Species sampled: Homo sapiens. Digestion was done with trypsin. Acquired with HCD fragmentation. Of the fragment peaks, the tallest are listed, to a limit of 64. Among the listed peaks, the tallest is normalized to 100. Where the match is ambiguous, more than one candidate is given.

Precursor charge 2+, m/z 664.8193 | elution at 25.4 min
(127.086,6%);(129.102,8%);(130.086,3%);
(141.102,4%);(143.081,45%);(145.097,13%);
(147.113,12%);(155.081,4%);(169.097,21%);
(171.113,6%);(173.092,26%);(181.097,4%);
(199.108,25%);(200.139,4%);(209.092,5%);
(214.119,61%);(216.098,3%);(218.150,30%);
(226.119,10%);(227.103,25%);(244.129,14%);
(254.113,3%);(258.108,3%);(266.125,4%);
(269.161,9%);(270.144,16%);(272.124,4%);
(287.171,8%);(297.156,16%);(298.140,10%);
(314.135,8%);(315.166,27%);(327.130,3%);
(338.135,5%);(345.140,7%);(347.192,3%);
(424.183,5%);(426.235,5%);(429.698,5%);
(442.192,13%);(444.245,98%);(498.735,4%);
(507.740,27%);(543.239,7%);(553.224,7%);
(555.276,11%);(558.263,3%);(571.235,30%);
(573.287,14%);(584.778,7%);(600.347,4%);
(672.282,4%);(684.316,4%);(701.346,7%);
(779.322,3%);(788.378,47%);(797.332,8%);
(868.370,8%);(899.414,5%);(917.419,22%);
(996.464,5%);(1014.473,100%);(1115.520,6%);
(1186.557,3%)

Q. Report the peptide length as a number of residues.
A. Peptide length = 13 residues.

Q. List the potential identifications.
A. {"AAATPESQEPQ(+0.98)AK": "high, 99%"}

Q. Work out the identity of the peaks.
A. y1 = 147.113; y2 = 218.150; y3 = 347.192; y4 = 444.245; y5 = 573.287; y6 = 701.346; y7 = 788.378; y8 = 917.419; y9 = 1014.473; y9++ = 507.740; y10 = 1115.520; y10++ = 558.263; y11 = 1186.557; b2 = 143.081; b3 = 214.119; b4 = 315.166; y1-H2O = 129.102; y1-NH3 = 130.086; y2-H2O = 200.139; y4-H2O = 426.235; y5-H2O = 555.276; y6-NH3 = 684.316; y8-H2O = 899.414; y9-H2O = 996.464; y9-H2O++ = 498.735; y11-H2O++ = 584.778; b4-H2O = 297.156; b9-NH3 = 868.370; a4 = 287.171; internal AT-CO = 145.097; internal AT-H2O = 155.081; internal TP-CO = 171.113; internal AT = 173.092; internal TP-H2O = 181.097; internal TP = 199.108; internal PE-H2O = 209.092; internal SQ = 216.098; internal AAT-H2O = 226.119; internal PE = 227.103; internal AAT = 244.129; internal QE = 258.108; internal ATP = 270.144; internal PQ(+0.98)A = 298.140; internal PES = 314.135; internal ESQ-H2O = 327.130; internal ESQ = 345.140; internal PESQ = 442.192; internal PESQE = 571.235

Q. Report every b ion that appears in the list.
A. b2, b3 and b4.

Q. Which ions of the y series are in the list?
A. y1, y2, y3, y4, y5, y6, y7, y8, y9, y10 and y11.

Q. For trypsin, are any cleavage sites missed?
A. No, none.

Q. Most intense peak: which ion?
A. It is y9 at m/z 1014.473: the last 9 residues (PESQEPQAK), charge 1+.